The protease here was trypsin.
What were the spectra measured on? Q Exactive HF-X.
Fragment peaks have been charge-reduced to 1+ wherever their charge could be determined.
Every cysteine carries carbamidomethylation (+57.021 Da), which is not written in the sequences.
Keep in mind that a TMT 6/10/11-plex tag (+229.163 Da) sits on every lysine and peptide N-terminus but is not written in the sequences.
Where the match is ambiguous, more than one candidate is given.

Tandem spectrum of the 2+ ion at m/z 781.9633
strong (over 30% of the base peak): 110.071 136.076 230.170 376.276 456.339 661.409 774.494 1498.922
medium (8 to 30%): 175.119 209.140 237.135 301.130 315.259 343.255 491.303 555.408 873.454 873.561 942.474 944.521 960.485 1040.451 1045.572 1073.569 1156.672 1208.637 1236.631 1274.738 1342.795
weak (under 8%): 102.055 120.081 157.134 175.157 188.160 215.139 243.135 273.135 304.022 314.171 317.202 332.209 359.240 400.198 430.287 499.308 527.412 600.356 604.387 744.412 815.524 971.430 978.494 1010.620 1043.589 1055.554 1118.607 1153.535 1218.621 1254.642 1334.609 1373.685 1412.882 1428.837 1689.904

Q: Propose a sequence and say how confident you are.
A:
- LLVPYLM[Oxidation]EAIR [very high, 98%]

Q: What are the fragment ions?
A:
- y(1), 175.119
- y(3), 359.240
- b(1), 343.255
- b(2), 456.339
- b(3), 555.408
- b(5), 815.524
- y(8)-64, 944.521
- y(9)-64, 1043.589
- y(10)-64, 1156.672
- a(1), 315.259
- a(3), 527.412
- imm. E, 102.055
- imm. Y, 136.076
- whole tag, 230.170

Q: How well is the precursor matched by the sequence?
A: From the calculated m/z, 781.9625, an error of +1.0 ppm follows.

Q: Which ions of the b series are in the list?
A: b1, b2, b3 and b5.